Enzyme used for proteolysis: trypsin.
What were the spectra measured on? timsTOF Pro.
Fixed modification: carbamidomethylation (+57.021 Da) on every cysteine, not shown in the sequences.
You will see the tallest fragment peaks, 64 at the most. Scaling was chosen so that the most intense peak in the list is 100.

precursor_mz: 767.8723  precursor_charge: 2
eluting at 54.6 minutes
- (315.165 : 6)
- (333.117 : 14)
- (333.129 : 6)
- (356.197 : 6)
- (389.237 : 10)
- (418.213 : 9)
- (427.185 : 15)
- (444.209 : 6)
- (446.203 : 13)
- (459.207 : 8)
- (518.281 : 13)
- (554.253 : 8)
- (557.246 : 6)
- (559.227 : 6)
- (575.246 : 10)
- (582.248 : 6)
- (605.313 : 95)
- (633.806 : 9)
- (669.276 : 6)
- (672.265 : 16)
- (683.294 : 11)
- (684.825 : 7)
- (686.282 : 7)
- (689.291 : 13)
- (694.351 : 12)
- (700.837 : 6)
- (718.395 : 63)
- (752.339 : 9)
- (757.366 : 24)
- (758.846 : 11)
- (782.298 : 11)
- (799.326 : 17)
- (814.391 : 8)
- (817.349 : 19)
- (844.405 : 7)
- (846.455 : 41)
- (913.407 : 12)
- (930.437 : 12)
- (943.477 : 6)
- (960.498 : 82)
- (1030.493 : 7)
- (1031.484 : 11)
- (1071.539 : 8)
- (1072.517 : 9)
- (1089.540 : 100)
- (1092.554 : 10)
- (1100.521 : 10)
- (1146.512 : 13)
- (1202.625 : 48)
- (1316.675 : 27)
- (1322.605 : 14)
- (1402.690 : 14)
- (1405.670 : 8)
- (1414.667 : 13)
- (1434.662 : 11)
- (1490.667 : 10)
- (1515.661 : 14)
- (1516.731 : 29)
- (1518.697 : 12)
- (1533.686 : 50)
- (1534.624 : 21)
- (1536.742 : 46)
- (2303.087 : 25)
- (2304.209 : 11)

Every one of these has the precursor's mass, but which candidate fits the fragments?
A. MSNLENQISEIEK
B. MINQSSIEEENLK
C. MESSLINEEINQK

Answer: A
Series b and y, matched ions: 16 for A, 0 for B and 1 for C.

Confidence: high
Explained peaks: 315.165 internal SNL; 333.117 b3; 389.237 y3; 418.213 a4; 444.209 internal SNLE; 446.203 b4; 459.207 internal SEIE; 518.281 y4; 575.246 b5; 605.313 y5; 672.265 b6-NH3; 689.291 b6; 718.395 y6; 817.349 b7; 846.455 y7; 913.407 b8-NH3; 930.437 b8; 943.477 y8-NH3; 960.498 y8; 1071.539 y9-H2O; 1072.517 y9-NH3; 1089.540 y9; 1146.512 b10; 1202.625 y10; 1316.675 y11